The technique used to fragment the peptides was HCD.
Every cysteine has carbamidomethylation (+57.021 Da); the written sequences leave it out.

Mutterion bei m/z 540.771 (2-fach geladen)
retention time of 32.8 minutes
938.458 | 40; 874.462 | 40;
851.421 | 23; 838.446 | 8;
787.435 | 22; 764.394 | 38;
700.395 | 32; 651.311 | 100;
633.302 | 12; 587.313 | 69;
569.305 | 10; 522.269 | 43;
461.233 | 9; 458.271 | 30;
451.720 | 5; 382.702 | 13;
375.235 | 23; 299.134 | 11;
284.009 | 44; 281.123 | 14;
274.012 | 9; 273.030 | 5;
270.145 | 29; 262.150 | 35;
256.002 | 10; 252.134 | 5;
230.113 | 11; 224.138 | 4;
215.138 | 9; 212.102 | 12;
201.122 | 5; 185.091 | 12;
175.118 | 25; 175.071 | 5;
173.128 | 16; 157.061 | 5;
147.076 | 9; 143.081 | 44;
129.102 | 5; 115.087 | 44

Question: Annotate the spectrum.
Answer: 651.311 y5 | 587.313 y5-CH4SO | 143.081 b2 | 115.087 a2 | 522.269 y4 | 874.462 y8-CH4SO | 938.458 y8 | 764.394 y6 | 262.150 y2 | 700.395 y6-CH4SO | 458.271 y4-CH4SO | 175.118 y1 | 375.235 y3 | 851.421 y7 | 173.128 SL-CO internal | 382.702 y6++ | 633.302 y5-H2O | 212.102 b3-H2O | 299.134 b4-H2O | 230.113 b3 | 147.076 SS-CO internal | 157.061 SS-H2O internal | 201.122 SL internal | 175.071 SS internal

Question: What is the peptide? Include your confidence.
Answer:
#1 AASSLEM[+15.9949]LSR - 0.99

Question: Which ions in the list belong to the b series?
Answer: b2 and b3.

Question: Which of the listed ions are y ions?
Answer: y1, y2, y3, y4, y5, y6, y7 and y8.